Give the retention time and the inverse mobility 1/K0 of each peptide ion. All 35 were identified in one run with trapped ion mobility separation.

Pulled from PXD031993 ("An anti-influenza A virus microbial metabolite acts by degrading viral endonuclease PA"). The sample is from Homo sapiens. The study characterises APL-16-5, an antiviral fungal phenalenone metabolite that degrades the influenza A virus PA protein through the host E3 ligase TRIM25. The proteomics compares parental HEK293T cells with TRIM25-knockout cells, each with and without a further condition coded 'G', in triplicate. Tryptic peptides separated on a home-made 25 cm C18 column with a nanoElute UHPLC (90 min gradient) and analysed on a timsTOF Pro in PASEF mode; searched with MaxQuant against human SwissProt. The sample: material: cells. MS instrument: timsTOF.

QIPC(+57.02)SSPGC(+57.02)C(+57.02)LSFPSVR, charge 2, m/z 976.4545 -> 1/K0 1.156, RT 52.2 min
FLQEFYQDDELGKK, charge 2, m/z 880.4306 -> 1/K0 1.131, RT 45.0 min
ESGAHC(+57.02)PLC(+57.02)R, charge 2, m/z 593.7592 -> 1/K0 0.907, RT 7.6 min
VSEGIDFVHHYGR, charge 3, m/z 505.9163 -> 1/K0 0.821, RT 28.3 min
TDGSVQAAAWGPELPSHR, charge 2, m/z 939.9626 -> 1/K0 1.197, RT 38.5 min
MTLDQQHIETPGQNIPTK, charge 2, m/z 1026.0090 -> 1/K0 1.207, RT 33.6 min
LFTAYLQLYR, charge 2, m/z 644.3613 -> 1/K0 0.963, RT 69.4 min
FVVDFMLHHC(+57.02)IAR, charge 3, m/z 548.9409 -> 1/K0 0.853, RT 55.4 min
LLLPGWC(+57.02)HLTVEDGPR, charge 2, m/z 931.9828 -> 1/K0 1.162, RT 63.2 min
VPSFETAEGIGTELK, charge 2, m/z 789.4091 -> 1/K0 1.061, RT 52.7 min
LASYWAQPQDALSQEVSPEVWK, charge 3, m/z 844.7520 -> 1/K0 1.061, RT 73.6 min
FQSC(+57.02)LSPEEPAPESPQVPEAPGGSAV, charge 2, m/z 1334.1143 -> 1/K0 1.320, RT 57.3 min
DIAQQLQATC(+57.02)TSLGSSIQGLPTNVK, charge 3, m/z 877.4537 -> 1/K0 1.004, RT 74.4 min
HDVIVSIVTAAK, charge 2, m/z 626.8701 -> 1/K0 0.954, RT 43.7 min
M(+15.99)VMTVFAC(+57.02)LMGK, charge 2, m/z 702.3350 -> 1/K0 0.997, RT 74.0 min
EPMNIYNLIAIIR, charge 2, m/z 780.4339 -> 1/K0 1.051, RT 88.7 min
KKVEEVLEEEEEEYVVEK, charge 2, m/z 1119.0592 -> 1/K0 1.225, RT 43.3 min
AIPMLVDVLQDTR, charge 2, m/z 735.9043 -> 1/K0 1.027, RT 80.0 min
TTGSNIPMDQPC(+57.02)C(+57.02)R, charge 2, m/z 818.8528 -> 1/K0 1.037, RT 20.7 min
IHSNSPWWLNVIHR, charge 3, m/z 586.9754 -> 1/K0 0.889, RT 57.8 min
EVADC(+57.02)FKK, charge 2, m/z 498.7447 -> 1/K0 0.835, RT 9.5 min
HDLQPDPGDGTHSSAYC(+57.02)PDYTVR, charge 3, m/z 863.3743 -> 1/K0 0.954, RT 27.1 min
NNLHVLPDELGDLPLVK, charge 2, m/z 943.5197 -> 1/K0 1.157, RT 70.0 min
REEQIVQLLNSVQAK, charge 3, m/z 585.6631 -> 1/K0 0.879, RT 55.1 min
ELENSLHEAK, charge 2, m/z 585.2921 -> 1/K0 0.954, RT 9.7 min
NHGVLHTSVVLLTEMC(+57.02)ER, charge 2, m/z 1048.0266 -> 1/K0 1.218, RT 50.4 min
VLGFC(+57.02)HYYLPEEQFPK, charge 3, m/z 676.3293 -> 1/K0 0.920, RT 60.8 min
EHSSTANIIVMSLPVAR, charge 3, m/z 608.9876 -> 1/K0 0.836, RT 60.0 min
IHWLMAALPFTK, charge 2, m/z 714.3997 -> 1/K0 0.997, RT 74.6 min
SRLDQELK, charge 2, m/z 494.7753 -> 1/K0 0.866, RT 11.1 min
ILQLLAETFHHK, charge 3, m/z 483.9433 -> 1/K0 0.793, RT 50.6 min
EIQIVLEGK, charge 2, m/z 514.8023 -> 1/K0 0.852, RT 41.0 min
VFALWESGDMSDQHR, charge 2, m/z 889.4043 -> 1/K0 1.140, RT 51.3 min
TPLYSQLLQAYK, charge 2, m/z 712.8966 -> 1/K0 1.018, RT 63.6 min
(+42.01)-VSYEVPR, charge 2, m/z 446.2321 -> 1/K0 0.832, RT 31.7 min